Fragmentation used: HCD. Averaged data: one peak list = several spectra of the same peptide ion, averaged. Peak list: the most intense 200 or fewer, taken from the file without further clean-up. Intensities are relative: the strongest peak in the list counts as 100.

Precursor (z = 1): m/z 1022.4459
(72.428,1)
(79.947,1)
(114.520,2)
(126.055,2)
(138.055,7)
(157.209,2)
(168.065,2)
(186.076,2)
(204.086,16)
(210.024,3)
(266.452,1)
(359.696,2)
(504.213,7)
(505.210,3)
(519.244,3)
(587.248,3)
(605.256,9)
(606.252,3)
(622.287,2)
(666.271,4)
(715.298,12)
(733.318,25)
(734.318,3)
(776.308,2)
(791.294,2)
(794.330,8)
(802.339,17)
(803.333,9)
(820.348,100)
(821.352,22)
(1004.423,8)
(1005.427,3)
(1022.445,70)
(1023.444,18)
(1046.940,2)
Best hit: DIQM[Oxidation]TQSPS
Confidence: 99%
Modifications: oxidation on M4; Bonds covered: 6 of 8; Residues whose order the peaks leave open: D1-I2, P8-S9
Ions assigned:
504.213 b4
505.210 int QM[Oxidation]TQ
519.244 y5
587.248 b5-H2O
605.256 b5
606.252 b5 13C
666.271 y6
715.298 b6-H2O
733.318 b6
734.318 b6 13C
776.308 y7-H2O
794.330 y7
802.339 b7-H2O
803.333 b7-H2O 13C
820.348 b7
821.352 b7 13C
1004.423 prec-H2O
1005.427 prec-H2O 13C
1022.445 prec
1023.444 prec 13C